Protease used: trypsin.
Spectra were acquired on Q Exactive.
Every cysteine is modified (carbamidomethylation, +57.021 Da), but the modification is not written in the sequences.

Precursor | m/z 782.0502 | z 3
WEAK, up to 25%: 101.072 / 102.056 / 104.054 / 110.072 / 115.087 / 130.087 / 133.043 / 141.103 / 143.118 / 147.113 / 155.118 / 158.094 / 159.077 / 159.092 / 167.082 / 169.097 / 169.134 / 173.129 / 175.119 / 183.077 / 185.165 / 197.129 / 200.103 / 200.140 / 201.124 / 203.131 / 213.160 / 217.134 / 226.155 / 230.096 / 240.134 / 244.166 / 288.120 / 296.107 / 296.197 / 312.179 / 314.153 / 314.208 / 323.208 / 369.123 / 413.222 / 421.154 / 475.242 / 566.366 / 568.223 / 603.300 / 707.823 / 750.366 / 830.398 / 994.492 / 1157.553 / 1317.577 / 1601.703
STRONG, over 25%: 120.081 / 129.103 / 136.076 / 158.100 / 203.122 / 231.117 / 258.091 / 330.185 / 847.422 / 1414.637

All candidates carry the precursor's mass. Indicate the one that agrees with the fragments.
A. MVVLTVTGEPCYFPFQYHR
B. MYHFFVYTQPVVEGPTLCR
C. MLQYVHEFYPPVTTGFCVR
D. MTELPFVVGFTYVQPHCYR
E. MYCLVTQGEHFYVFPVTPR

Select A (MVVLTVTGEPCYFPFQYHR). Matching b and y ions: 13 for A, 1 for B, 1 for C, 1 for D and 2 for E.

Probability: 0.99
Identified fragments:
| m/z | ion |
|---|---|
| 175.119 | y1 |
| 312.179 | y2 |
| 475.242 | y3 |
| 603.300 | y4 |
| 750.366 | y5 |
| 847.422 | y6 |
| 994.492 | y7 |
| 1157.553 | y8 |
| 1317.577 | y9 |
| 1414.637 | y10 |
| 707.823 | y10^2 |
| 231.117 | b2 |
| 330.185 | b3 |
| 158.094 | y1-NH3 |
| 830.398 | y6-NH3 |
| 203.122 | a2 |
| 159.077 | TG internal |
| 173.129 | TV-CO internal |
| 185.165 | VL-CO internal |
| 201.124 | TV internal |
| 213.160 | VL internal |
| 230.096 | PC-CO internal |
| 258.091 | PC internal |
| 288.120 | TGE internal |
| 296.197 | VLT-H2O internal |
| 314.208 | VLT internal |
| 421.154 | PCY internal |
| 568.223 | PCYF internal |
| 101.072 | imm. Q |
| 102.056 | imm. E |
| 104.054 | imm. M |
| 110.072 | imm. H |
| 120.081 | imm. F |
| 133.043 | imm. C(cam) |
| 136.076 | imm. Y |